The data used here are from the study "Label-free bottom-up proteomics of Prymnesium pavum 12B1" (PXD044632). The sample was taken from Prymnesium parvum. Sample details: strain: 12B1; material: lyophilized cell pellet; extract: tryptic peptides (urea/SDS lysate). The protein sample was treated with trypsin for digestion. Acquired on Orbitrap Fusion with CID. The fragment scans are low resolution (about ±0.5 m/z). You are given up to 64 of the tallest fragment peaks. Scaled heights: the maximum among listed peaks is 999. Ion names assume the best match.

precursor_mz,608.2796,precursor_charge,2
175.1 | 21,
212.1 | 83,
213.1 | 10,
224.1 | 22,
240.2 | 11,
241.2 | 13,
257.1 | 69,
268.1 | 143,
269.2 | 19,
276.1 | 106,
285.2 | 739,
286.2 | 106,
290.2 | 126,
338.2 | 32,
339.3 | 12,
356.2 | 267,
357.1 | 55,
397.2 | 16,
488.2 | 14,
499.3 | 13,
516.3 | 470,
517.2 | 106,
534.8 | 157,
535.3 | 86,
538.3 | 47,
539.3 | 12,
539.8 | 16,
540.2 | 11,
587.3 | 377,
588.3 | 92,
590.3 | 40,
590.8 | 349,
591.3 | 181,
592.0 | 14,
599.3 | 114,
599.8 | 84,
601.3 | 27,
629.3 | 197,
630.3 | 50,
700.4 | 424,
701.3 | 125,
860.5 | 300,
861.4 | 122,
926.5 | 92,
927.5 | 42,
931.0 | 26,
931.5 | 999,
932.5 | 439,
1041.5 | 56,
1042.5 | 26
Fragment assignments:
mz,ion
175.1,y1
290.2,y2
587.3,y5
700.4,y6
860.5,y7
931.5,y8
534.8,y9(2+)
285.2,b2
356.2,b3
629.3,b5
926.5,b8
1041.5,b9
268.1,b2-NH3
338.2,b3-H2O
257.1,a2
601.3,a5
516.3,y4 or b4
599.3,parent-H2O(2+)
357.1,b3 M+1
588.3,y5 M+1
630.3,b5 M+1
701.3,y6 M+1
861.4,y7 M+1
927.5,b8 M+1
932.5,y8 M+1
1042.5,b9 M+1
Top hit: FHAC(cam)IAPEDR (confident)
PTMs: carbamidomethylation on C4
Chemical formula: C52H78N16O16S
Mass error: -4.6 ppm
Intensity explained: 80%
Backbone bonds with an ion: 7 of 9
Species: Prymnesium parvum